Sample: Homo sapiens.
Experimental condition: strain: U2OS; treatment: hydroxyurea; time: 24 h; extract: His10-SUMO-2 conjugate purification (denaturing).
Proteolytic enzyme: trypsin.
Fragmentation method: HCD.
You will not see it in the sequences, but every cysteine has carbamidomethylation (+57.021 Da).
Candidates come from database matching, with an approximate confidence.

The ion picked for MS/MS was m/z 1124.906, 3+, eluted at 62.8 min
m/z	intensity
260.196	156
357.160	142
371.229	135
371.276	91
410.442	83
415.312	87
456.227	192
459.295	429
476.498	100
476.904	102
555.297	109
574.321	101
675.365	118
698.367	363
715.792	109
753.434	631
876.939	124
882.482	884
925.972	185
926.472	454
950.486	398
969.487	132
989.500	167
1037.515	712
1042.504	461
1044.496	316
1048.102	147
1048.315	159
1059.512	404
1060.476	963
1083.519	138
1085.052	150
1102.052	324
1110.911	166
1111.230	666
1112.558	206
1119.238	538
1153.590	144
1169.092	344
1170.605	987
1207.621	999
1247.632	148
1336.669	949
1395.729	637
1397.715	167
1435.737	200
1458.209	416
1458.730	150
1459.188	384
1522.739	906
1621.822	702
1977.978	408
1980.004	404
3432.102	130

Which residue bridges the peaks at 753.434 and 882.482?
It works out to 129.048, which fits glutamate (E) (residue mass 129.043).

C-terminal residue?
Lysine, K.

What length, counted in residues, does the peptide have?
The peptide is 30 residues long.

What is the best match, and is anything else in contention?
[+43.0058]-QNLRVVECKPQPCVVSVEGLSSSTTDAQLK
Assignment confidence: high, 99%

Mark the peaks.
1207.621 (y12) | 1170.605 (b9) | 1336.669 (y13) | 1522.739 (y15) | 882.482 (b7) | 1037.515 (y10) | 1621.822 (y16) | 1395.729 (b11) | 753.434 (b6) | 1119.238 (parent-NH3³⁺) | 1042.504 (b8) | 459.295 (y4) | 1977.978 (y19) | 950.486 (y9) | 698.367 (b11²⁺) | 1102.052 (y21²⁺) | 1435.737 (y14) | 456.227 (int. PCVV) | 925.972 (b15²⁺) | 989.500 (y19²⁺) | 260.196 (y2) | 1153.590 (b9-NH3) | 357.160 (int. PCV) | 371.229 (y3-NH3) | 969.487 (b16²⁺) | 675.365 (y6) | 555.297 (b4) | 574.321 (y5)

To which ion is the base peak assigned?
Identity of m/z 1207.621: y12 - the last 12 residues (GLSSSTTDAQLK), charge 1+.

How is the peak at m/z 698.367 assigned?
The ion b11²⁺ accounts for m/z 698.367: the first 11 residues (QNLRVVECKPQ), charge 2+.